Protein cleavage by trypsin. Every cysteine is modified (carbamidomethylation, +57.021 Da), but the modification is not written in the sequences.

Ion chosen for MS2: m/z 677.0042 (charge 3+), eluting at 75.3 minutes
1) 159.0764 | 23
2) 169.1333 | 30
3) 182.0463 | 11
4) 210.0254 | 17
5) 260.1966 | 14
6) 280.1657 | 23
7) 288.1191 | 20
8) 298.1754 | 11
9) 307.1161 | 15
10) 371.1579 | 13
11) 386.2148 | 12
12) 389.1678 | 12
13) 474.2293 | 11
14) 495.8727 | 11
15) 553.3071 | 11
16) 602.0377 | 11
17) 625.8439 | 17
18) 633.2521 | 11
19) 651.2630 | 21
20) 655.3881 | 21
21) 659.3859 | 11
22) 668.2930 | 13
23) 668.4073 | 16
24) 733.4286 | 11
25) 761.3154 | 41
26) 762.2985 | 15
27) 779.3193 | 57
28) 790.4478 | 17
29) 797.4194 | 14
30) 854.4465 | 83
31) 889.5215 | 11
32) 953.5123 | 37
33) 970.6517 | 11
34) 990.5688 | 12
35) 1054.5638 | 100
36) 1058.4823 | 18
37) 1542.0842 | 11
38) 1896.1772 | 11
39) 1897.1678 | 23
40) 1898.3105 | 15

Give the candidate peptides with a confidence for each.
TGETFDQPVTVGNM(+15.99)YILK [99%]

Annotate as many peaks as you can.
159.0764	b2
260.1966	y2
280.1657	int(PVT-18)
288.1191	b3
298.1754	int(PVT)
371.1579	b4-18
389.1678	b4
625.8439	y11^2
633.2521	b6-18
651.2630	b6
733.4286	y6-64
761.3154	b7-18
762.2985	b7-17
779.3193	b7
790.4478	y7-64
797.4194	y6
854.4465	y7
953.5123	y8
1054.5638	y9
1058.4823	b10-18